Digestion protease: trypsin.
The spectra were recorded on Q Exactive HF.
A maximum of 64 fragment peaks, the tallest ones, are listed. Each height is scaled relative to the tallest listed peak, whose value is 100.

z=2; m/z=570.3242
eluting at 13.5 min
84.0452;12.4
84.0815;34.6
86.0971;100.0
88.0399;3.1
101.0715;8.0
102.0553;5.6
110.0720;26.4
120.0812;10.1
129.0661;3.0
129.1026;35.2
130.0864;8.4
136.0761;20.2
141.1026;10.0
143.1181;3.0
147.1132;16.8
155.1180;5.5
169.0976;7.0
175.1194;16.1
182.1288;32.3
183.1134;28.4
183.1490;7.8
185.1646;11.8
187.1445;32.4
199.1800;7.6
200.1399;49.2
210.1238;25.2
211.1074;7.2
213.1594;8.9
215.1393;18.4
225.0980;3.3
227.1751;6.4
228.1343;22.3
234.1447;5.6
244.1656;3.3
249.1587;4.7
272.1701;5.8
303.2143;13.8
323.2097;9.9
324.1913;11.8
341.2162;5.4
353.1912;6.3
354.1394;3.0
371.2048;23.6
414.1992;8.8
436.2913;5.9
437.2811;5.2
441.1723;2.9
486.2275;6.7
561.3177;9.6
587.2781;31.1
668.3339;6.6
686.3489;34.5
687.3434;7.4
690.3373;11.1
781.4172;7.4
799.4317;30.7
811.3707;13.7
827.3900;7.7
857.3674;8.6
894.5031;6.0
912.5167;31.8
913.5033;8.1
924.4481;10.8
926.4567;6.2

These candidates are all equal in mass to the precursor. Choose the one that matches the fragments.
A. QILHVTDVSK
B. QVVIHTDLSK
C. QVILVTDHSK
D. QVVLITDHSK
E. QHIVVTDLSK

(C)
Matches (b and y ions) = 2 for A, 4 for B, 10 for C, 7 for D and 2 for E.

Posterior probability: 99%
Ion assignments:
- 147.1132: y1
- 234.1447: y2
- 371.2048: y3
- 486.2275: y4
- 587.2781: y5
- 686.3489: y6
- 799.4317: y7
- 912.5167: y8
- 228.1343: b2
- 341.2162: b3
- 129.1026: y1-H2O
- 130.0864: y1-NH3
- 353.1912: y3-H2O
- 668.3339: y6-H2O
- 781.4172: y7-H2O
- 894.5031: y8-H2O
- 210.1238: b2-H2O
- 211.1074: b2-NH3
- 323.2097: b3-H2O
- 324.1913: b3-NH3
- 436.2913: b4-H2O
- 437.2811: b4-NH3
- 101.0715: a1
- 200.1399: a2
- 561.3177: precursor-H2O 2+
- 185.1646: internal-VI-CO
- 199.1800: internal-IL-CO
- 213.1594: internal-VI
- 225.0980: internal-HS
- 227.1751: internal-IL
- 354.1394: internal-TDH
- 441.1723: internal-TDHS
- 84.0452: immonium Q-NH3
- 84.0815: immonium K-NH3
- 86.0971: immonium L/I
- 88.0399: immonium D
- 110.0720: immonium H